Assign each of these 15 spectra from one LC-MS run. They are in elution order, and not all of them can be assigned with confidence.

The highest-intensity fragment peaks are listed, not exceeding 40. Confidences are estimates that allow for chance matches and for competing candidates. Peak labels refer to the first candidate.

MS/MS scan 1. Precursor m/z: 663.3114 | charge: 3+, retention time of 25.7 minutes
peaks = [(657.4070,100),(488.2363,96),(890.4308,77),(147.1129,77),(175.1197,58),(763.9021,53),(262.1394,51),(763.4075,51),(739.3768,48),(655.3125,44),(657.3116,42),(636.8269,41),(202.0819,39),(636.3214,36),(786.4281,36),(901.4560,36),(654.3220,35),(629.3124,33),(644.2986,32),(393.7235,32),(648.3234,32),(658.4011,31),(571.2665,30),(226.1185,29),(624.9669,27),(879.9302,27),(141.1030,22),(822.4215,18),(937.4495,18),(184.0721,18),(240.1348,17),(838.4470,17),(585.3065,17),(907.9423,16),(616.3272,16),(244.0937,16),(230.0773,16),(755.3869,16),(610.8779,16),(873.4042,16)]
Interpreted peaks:
mz,ion
147.1129,y1
202.0819,a2
230.0773,b2
262.1394,y2
393.7235,y7++
488.2363,y4
571.2665,y10-NH3++
616.3272,y5
636.3214,y11++
636.8269,y11++ M+1
657.3116,parent-H2O+++
786.4281,y7
822.4215,y14++
879.9302,y15++
901.4560,y8
937.4495,y16++
Putative peptide: NDDDQ(deam)KIEQDGIKPEDK (50%) / NDDDQKIEQ(deam)DGIKPEDK (40%)

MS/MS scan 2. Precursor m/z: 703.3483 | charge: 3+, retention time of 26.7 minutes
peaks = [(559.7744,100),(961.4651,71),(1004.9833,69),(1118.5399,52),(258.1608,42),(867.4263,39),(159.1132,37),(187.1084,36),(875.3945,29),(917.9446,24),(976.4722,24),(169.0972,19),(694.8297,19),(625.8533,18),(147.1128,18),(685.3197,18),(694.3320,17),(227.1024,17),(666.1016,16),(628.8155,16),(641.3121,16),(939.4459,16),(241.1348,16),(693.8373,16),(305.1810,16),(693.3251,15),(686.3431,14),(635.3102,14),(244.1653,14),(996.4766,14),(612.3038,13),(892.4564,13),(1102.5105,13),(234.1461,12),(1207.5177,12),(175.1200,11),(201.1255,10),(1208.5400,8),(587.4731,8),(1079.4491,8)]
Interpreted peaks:
mz,ion
147.1128,y1
159.1132,a2
169.0972,b2-H2O
187.1084,b2
234.1461,y2
305.1810,y3
612.3038,y16+++
641.3121,y17+++
867.4263,y15++
917.9446,y16++
961.4651,y17++
996.4766,y18-NH3++
1004.9833,y18++
1079.4491,y9
1207.5177,y10
Putative peptide: VSSTGLS(fo)LKKEEEEEEASK (70%) / VSSTGLSLK(fo)KEEEEEEASK (15%)

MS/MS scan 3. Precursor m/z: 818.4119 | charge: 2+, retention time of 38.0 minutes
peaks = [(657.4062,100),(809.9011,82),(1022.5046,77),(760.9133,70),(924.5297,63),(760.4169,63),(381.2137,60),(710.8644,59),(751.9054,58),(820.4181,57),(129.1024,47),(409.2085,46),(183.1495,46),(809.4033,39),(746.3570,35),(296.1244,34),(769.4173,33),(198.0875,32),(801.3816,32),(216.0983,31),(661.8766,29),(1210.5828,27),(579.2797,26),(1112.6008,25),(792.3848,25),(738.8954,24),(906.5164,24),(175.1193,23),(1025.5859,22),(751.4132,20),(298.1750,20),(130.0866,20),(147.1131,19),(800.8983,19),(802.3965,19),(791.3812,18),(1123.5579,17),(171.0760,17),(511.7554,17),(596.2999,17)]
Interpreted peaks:
mz,ion
129.1024,y1-H2O
130.0866,y1-NH3
147.1131,y1
198.0875,b2-H2O
216.0983,b2
296.1244,b3-NH3
298.1750,int(SPI)
409.2085,b4-NH3
511.7554,y9++
596.2999,b6-H2O
657.4062,y6
661.8766,y13-H3PO4++
710.8644,y13++
769.4173,parent-H3PO4++
809.4033,parent-H2O++
809.9011,parent-NH3++
924.5297,y9-H3PO4
1022.5046,y9
1112.6008,y11-H3PO4
1123.5579,y10
1210.5828,y11
Putative peptide: QSPISTPTS(ph)PGSLRK (85%)

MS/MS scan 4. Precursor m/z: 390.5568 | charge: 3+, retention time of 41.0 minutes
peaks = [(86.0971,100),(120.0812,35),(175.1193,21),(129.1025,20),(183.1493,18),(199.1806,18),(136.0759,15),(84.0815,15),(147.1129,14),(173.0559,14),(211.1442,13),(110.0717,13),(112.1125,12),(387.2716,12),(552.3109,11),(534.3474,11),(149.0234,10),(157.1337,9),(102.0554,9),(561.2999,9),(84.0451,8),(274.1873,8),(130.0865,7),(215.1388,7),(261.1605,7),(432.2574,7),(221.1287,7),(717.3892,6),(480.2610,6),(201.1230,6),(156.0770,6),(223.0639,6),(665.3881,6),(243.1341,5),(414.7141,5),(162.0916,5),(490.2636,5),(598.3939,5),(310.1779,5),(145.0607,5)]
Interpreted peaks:
mz,ion
84.0451,E-H2O immonium
84.0815,K-NH3 immonium
86.0971,L/I immonium
102.0554,E immonium
112.1125,a1
175.1193,y1
183.1493,a2
211.1442,b2
414.7141,y7-H2O++
432.2574,y3
480.2610,y8++
561.2999,y4
717.3892,y6
Putative peptide: (+26)-LALEGVEKER (80%)

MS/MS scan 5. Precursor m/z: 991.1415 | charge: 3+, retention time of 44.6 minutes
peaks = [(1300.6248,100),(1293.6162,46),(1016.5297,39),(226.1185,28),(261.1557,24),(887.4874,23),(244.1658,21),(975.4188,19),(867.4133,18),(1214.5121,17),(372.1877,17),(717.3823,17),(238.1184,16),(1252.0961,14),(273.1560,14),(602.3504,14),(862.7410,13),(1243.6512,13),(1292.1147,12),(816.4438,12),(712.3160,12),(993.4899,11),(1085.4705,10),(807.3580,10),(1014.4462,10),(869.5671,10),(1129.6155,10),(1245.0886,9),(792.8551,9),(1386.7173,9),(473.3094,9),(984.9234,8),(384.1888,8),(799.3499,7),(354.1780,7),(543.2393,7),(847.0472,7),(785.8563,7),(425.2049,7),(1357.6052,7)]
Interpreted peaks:
mz,ion
226.1185,b3-H2O
244.1658,y2
354.1780,b4-H2O
372.1877,b4
425.2049,int(PPTE)
473.3094,y4
602.3504,y5
717.3823,y6
816.4438,y7
887.4874,y8
1016.5297,y9
1129.6155,y10
1243.6512,y11
1252.0961,y23++
1292.1147,y24-NH3++
1300.6248,y24++
1386.7173,y12
Putative peptide: ATAQPPTETGESSQAEE(me)NIEAVDETKPK (30%)

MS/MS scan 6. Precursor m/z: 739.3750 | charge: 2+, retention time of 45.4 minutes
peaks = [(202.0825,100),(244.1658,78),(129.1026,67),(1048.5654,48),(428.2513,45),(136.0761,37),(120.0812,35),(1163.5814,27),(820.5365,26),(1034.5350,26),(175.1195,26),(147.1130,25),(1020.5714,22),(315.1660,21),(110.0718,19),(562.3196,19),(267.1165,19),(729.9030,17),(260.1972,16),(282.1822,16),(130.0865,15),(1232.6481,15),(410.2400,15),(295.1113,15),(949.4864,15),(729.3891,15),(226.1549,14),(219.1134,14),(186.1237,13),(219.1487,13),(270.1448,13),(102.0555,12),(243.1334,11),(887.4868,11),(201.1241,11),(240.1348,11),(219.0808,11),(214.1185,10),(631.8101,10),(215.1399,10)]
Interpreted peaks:
mz,ion
102.0555,E immonium
202.0825,b2
260.1972,y2
315.1660,b3
562.3196,y5
887.4868,y8-H2O
1034.5350,y9
1163.5814,y10
Putative peptide: SNIEET(fo)TISSQKI (20%) / SNIEETT(fo)ISSQKI (20%)

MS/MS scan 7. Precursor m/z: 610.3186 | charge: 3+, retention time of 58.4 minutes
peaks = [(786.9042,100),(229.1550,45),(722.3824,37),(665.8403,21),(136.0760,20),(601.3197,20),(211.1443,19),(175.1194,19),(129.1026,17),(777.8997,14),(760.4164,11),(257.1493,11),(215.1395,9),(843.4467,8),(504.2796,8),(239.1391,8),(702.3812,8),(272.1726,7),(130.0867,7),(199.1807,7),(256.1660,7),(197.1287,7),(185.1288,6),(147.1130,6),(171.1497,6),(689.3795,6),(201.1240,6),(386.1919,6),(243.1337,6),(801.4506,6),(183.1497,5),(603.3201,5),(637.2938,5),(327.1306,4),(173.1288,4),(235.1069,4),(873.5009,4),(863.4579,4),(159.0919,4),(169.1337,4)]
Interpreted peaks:
mz,ion
173.1288,int(SL-CO)
175.1194,y1
201.1240,int(SL)
215.1395,int(IE-CO)
229.1550,a2
239.1391,b2-H2O
243.1337,int(IE)
257.1493,b2
386.1919,b3
504.2796,y4
601.3197,y11++
665.8403,y12++
722.3824,y13++
777.8997,y14-H2O++
786.9042,y14++
843.4467,y15++
Putative peptide: (ac)-TIEIEGLRGANESLER (35%)

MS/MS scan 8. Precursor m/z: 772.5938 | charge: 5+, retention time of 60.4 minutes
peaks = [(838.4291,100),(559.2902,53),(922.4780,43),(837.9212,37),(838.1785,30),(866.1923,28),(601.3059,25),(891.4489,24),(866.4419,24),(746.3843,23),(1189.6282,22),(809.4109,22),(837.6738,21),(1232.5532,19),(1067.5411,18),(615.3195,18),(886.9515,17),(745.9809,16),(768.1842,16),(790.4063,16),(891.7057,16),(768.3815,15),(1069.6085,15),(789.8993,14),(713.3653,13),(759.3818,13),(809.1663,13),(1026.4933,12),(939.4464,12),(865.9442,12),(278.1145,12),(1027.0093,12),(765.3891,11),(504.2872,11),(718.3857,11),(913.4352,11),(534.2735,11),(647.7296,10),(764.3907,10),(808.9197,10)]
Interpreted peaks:
mz,ion
559.2902,y16+++
615.3195,y18+++
746.3843,y14++
789.8993,y15++
790.4063,y15++ M+1
838.4291,y16++
886.9515,b16++
922.4780,y18++
1189.6282,b11
Putative peptide: GLGQSYIDKVQPEVEELEPAPSGPGQQVADKHELGR at M+1 (60%)

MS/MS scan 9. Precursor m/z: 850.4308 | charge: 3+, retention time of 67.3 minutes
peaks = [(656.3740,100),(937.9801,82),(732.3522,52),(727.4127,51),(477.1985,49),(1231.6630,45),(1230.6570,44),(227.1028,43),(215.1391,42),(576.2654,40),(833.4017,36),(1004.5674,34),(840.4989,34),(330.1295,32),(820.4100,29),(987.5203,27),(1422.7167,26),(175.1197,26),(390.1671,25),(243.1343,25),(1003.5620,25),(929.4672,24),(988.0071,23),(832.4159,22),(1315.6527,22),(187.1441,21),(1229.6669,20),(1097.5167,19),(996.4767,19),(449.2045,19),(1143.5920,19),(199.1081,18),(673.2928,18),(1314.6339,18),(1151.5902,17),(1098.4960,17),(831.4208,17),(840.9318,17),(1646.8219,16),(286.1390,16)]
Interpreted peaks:
mz,ion
286.1390,int(TPS)
330.1295,b3
449.2045,a4
477.1985,b4
576.2654,b5
732.3522,y7
833.4017,y8
929.4672,y18-NH3++
937.9801,y18++
987.5203,y19++
996.4767,y9
1097.5167,y10
Putative peptide: (ac)-ATDFVVPGPGKVEITYTPSDGTQK (40%)

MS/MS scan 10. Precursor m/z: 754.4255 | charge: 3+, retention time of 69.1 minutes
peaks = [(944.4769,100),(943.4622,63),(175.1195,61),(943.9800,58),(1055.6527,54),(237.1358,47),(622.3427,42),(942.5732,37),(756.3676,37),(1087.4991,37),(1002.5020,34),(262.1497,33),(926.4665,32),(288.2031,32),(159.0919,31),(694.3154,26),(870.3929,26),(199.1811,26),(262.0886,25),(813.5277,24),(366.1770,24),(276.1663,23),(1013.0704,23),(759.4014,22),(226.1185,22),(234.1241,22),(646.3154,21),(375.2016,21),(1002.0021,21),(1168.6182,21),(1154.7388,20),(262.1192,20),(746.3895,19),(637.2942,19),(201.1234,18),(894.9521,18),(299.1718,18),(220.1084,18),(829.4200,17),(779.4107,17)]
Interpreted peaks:
mz,ion
175.1195,y1
237.1358,b2
288.2031,y2
366.1770,b3
813.5277,y7
942.5732,y8
1013.0704,y17++
1055.6527,y9
1154.7388,y10
Putative peptide: VHELEQQN(deam)KVLEAELLVLR (50%) / VHELEQ(deam)QNKVLEAELLVLR (15%) / VHELEQQ(deam)NKVLEAELLVLR (15%)

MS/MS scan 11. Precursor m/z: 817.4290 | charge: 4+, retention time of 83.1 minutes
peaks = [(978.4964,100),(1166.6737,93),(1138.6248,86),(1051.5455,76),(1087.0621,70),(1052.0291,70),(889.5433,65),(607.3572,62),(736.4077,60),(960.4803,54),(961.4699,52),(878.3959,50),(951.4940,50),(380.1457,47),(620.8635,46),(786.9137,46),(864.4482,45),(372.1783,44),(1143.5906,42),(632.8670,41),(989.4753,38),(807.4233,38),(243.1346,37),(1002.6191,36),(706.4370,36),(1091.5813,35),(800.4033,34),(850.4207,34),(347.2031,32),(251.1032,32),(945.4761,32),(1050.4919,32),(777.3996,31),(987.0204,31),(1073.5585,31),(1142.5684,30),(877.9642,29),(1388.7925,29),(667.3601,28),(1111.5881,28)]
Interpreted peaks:
mz,ion
347.2031,y3
607.3572,y5
736.4077,y6
864.4482,y7
877.9642,b17++
951.4940,b18++
960.4803,y8-H2O
961.4699,y8-NH3
978.4964,y8
987.0204,b19++
1051.5455,b20++
1073.5585,y9-H2O
1087.0621,b21++
1091.5813,y9
1143.5906,b22++
1388.7925,b14-NH3
Putative peptide: AGAGALLRLPSERLDFSM(ox)AEALNQEFLATR at M+3 (90%)

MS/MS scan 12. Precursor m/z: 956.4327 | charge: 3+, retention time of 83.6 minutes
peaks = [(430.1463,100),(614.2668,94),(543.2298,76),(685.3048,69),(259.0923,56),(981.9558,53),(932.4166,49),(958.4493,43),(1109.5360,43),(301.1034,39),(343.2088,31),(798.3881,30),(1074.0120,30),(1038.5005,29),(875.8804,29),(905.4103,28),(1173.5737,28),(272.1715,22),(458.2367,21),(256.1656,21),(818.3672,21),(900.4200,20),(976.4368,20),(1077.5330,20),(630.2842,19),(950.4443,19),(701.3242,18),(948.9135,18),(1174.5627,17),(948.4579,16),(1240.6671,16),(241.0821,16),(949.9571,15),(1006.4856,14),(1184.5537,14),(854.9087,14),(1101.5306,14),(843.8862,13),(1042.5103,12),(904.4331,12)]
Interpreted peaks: nothing assigned
Putative peptide: none found

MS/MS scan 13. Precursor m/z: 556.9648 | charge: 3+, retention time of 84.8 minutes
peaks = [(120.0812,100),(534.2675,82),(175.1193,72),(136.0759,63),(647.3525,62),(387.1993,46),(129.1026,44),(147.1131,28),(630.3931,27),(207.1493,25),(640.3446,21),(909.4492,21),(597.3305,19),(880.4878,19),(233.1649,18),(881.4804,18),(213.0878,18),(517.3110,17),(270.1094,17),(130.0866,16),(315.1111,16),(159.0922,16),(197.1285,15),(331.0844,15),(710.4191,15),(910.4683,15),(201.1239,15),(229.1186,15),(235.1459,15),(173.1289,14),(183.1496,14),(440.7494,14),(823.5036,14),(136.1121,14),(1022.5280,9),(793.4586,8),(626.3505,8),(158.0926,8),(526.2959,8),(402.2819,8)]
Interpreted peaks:
mz,ion
120.0812,F immonium
158.0926,y1-NH3
159.0922,W immonium
175.1193,y1
213.0878,int(PD)
270.1094,int(PDG)
387.1993,y3
534.2675,y4
640.3446,b5
647.3525,y5
909.4492,b8
1022.5280,b9
Putative peptide: (+26)-DKWLAPDGLIFPDR (30%)

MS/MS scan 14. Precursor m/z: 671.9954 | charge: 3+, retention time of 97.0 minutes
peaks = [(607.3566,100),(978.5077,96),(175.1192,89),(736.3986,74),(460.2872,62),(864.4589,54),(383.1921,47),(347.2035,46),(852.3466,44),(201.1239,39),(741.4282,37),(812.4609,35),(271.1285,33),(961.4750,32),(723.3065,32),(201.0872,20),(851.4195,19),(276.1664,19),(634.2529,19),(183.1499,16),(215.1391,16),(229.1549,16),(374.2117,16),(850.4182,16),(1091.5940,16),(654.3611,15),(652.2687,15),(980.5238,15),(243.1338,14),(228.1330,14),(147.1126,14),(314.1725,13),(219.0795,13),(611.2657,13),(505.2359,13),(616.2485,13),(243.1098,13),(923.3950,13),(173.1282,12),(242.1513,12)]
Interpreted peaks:
mz,ion
175.1192,y1
201.0872,int(AE)
219.0795,int(M(ox)A)
228.1330,int(LN)
243.1098,int(NQ)
243.1338,a2
271.1285,b2
276.1664,y2
314.1725,int(EAL)
347.2035,y3
460.2872,y4
505.2359,b4
607.3566,y5
634.2529,b5-H2O
652.2687,b5
723.3065,b6
736.3986,y6
852.3466,b7
864.4589,y7
923.3950,b8
961.4750,y8-NH3
978.5077,y8
1091.5940,y9
Putative peptide: (ac)-LDFSM(ox)AEALNQEFLATR (85%)

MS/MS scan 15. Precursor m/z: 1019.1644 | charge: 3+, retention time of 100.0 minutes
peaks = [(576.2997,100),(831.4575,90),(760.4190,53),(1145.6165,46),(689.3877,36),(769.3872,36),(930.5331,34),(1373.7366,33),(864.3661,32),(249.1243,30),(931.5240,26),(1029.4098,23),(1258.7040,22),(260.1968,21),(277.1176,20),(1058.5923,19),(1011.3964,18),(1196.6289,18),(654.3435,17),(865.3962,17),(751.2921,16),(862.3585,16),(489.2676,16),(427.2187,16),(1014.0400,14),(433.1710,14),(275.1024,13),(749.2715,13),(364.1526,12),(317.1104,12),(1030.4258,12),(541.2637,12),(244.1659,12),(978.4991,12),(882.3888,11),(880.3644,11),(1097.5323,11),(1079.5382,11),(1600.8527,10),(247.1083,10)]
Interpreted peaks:
mz,ion
249.1243,a2
260.1968,y2
277.1176,b2
317.1104,int(SND)
364.1526,b3
427.2187,int(PSLE)
433.1710,b4-H2O
489.2676,y4
541.2637,int(PSLEN)
576.2997,y5
654.3435,int(PSLENL)
689.3877,y6
751.2921,b8-H2O
760.4190,y7
831.4575,y8
864.3661,b9-H2O
882.3888,b9
930.5331,y9
1011.3964,b10-H2O
1014.0400,y19++
1029.4098,b10
1058.5923,y10
1145.6165,y11
1258.7040,y12
1373.7366,y13
1600.8527,y15
Putative peptide: (+26)-SYSSSSGSLM(ox)PSLENLDLSQVAAISNDLK (75%)

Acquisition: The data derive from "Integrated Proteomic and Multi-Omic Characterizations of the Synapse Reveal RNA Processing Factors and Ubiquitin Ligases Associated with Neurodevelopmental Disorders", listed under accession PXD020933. Species in the dataset: Homo sapiens and Mus musculus. The sample: strain: hiPSC-derived induced neurons; material: induced neurons; time: 3 weeks; extract: postsynaptic density fraction. Protein digestion was performed with trypsin. Spectra were acquired by HCD fragmentation; the instrument was Q Exactive.